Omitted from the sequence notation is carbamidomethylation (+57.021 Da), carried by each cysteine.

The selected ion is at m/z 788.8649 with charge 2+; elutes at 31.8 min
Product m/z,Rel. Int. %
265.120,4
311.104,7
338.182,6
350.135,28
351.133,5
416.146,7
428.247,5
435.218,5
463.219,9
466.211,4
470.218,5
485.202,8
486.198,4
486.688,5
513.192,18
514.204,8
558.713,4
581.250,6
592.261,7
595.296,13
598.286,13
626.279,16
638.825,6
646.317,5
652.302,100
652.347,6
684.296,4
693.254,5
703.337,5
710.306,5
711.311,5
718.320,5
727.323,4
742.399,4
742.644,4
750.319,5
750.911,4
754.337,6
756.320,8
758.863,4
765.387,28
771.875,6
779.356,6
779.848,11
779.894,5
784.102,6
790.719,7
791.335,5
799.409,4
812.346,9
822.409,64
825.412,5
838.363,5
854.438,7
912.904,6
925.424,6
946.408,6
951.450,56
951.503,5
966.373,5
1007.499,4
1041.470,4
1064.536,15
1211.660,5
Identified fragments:
| m/z | ion |
|---|---|
| 338.182 | y2 |
| 652.302 | y6 |
| 765.387 | y7 |
| 822.409 | y8 |
| 951.450 | y9 |
| 1064.536 | y10 |
| 350.135 | b3 |
| 513.192 | b4 |
| 626.279 | b5 |
| 812.346 | b7 |
| 925.424 | b8 |
| 485.202 | a4 |
| 598.286 | a5 |
| 463.219 | internal GEYL |
Ranked matches:
1. YGEYLEGIGGAEYR: secure
PTMs: none; Molecular formula: C71H101N17O24; Explained intensity: 58%; Bond coverage: 7 of 13; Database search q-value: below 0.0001

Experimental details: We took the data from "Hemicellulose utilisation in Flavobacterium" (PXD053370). The sample material stems from Flavobacterium sp. F52. Sample details: strain: DSM2064 (UW101); material: whole cells; medium: minimal A medium with xyloglucan. Protein digestion was performed with trypsin. Tandem mass spectra were obtained on Orbitrap Fusion.